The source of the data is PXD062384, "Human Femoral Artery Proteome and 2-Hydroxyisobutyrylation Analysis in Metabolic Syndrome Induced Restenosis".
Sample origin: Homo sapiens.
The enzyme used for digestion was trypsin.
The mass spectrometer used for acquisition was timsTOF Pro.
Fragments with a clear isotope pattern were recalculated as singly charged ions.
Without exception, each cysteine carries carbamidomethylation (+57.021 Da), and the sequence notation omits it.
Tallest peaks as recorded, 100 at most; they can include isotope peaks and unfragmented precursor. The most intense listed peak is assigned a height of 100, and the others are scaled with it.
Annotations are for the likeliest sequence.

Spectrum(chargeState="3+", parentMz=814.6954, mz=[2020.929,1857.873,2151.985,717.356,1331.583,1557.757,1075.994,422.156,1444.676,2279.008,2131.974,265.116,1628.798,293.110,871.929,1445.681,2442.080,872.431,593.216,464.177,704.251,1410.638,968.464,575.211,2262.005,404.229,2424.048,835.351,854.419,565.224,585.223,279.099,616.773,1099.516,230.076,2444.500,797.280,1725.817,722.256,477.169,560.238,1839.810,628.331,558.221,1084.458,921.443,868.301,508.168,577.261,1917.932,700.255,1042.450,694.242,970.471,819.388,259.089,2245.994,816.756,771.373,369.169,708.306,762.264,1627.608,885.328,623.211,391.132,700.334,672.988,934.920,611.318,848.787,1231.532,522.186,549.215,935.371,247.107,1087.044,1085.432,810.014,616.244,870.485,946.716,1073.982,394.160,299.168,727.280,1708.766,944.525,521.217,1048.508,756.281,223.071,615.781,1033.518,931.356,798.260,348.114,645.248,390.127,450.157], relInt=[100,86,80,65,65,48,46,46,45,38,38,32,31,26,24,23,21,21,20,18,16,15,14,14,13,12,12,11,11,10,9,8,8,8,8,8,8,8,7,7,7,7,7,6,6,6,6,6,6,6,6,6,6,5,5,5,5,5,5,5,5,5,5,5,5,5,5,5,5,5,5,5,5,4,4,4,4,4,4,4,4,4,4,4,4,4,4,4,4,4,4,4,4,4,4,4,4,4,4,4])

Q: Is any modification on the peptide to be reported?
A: Negative.

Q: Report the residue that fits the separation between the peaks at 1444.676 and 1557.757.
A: The spacing of 113.081 matches leucine or isoleucine (L/I), whose residue mass is 113.084.

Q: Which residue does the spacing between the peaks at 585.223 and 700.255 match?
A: The gap comes to 115.032. The residue that fits is aspartate (D), residue mass 115.027.

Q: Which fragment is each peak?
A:
265.12: a2
279.10: int. YD
293.11: b2
394.16: a3
404.23: y3
422.16: b3
464.18: int. YDNA
522.19: int. EYDN
585.22: b4
615.78: y10^2+
700.26: b5
700.33: y6-NH3
717.36: y6
797.28: b6-NH3
854.42: y7
868.30: b7-NH3
871.93: y15^2+
872.43: y15^2+ iso1
885.33: b7
968.46: y8
1099.52: y9
1331.58: y11
1444.68: y12
1445.68: y12 iso1
1557.76: y13
1628.80: y14
1725.82: y15-NH3
1857.87: y16
2020.93: y17
2131.97: y18-H2O
2262.01: y19-NH3
2279.01: y19
2442.08: precursor

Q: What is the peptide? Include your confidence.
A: YEEYDNAIITMMNHPTDAWK 99%